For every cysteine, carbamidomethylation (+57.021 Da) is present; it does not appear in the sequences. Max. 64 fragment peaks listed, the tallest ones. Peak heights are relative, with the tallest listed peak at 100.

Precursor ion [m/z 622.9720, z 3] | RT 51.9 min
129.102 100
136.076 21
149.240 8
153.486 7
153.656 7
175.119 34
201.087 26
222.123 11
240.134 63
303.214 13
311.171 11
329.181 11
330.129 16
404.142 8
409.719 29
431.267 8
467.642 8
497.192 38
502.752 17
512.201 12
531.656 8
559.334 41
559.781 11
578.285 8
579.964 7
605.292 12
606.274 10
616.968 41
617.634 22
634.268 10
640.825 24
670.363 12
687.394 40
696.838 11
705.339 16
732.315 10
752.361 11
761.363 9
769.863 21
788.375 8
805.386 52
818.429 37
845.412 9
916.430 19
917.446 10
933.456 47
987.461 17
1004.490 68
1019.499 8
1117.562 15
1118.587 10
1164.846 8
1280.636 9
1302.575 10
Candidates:
* EKAEEYLADMQQQKR, 0.99
Mods: none
Molecular formula: C78H127N23O28S
Error: +0.0 ppm
Matched intensity: 68%
Backbone bonds with an ion: 13 of 14
Source protein: Sulfite reductase (Flavoprotein alpha-subunit) (BATR1942_14675, A0ABM5M1E1)
Order not fixed by the main ion series: E1-K2
Peak assignments: 136.076 is imm(Y) | 175.119 is y1+ | 201.087 is internal AE | 240.134 is b2-H2O+ | 303.214 is y2+ | 311.171 is b3-H2O+ | 329.181 is b3+ | 330.129 is internal AEE | 409.719 is y6++ | 431.267 is y3+ | 502.752 is y8++ | 559.334 is y4+ | 616.968 is p-H2O+++ | 640.825 is y10++ | 670.363 is y5-NH3+ | 687.394 is y5+ | 696.838 is y11-NH3++ | 705.339 is y11++ | 732.315 is b6-H2O+ | 761.363 is y12-NH3++ | 769.863 is y12++ | 805.386 is y13++ | 818.429 is y6+ | 845.412 is b7-H2O+ | 916.430 is b8-H2O+ | 933.456 is y7+ | 987.461 is y8-NH3+ | 1004.490 is y8+ | 1117.562 is y9+ | 1280.636 is y10+

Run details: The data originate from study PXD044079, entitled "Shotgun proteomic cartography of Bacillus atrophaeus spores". Organism of origin: Bacillus atrophaeus ATCC 9372. Conditions of this sample: strain: ATCC 9372; material: spores; extract: SDS-PAGE single band, trypsin digest. Enzymatic digestion was performed using trypsin. Mass spectrometer used: Q Exactive HF.